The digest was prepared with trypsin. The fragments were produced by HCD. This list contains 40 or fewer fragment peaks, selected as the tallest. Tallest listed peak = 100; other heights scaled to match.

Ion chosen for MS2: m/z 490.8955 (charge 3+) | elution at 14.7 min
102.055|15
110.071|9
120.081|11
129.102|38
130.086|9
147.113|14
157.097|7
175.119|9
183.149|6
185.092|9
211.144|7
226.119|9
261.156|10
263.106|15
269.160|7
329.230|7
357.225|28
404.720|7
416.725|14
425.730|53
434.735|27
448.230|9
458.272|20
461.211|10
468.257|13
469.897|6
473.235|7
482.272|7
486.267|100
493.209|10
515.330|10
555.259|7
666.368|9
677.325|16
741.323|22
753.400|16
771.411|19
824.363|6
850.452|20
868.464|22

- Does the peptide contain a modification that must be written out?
  Yes. What should be reported: oxidation on M6 and oxidation on M9.

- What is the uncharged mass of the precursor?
  Neutral mass = 3 × (m/z − 1.00728) = 1469.665 Da.

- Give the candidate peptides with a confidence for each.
  RTVEPM[+15.9949]GEM[+15.9949]FNK (secure)

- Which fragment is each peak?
  147.113: y1; 261.156: y2; 555.259: y4; 741.323: y6; 493.209: y8^2+; 357.225: b3; 486.267: b4; 129.102: y1-18; 130.086: y1-17; 677.325: y6-64; 824.363: y7-64; 461.211: y8-64^2+; 468.257: b4-18; 329.230: a3; 458.272: a4; 102.055: immonium E; 120.081: immonium F

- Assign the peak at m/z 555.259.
  m/z 555.259 is identified as y4, representing the last 4 residues (MFNK), charge 1+.

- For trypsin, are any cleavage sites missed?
  Number missed: 1, directly after R1.